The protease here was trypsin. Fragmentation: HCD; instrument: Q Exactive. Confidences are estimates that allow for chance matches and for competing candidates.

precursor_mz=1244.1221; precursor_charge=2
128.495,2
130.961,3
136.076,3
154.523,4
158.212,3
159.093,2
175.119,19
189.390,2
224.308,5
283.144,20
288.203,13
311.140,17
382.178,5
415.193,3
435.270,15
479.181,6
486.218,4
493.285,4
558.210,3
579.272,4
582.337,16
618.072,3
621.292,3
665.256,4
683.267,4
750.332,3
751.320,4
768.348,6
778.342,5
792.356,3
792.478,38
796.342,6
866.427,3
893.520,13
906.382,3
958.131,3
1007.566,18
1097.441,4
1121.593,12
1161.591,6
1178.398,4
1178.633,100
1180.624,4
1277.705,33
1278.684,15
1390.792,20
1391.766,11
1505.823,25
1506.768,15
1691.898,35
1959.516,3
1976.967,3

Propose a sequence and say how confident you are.
1. FYAEDGIWDLVGNNTPIFFIR, secure

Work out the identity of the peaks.
m/z 175.119: y1
m/z 288.203: y2
m/z 435.270: y3
m/z 582.337: y4
m/z 792.478: y6
m/z 893.520: y7
m/z 1007.566: y8
m/z 1121.593: y9
m/z 1178.633: y10
m/z 1277.705: y11
m/z 1390.792: y12
m/z 1505.823: y13
m/z 1691.898: y14
m/z 311.140: b2
m/z 382.178: b3
m/z 683.267: b6
m/z 796.342: b7
m/z 1097.441: b9
m/z 1161.591: y10-NH3
m/z 665.256: b6-H2O
m/z 778.342: b7-H2O
m/z 283.144: a2
m/z 479.181: int YAED
m/z 136.076: Y immonium
m/z 159.093: W immonium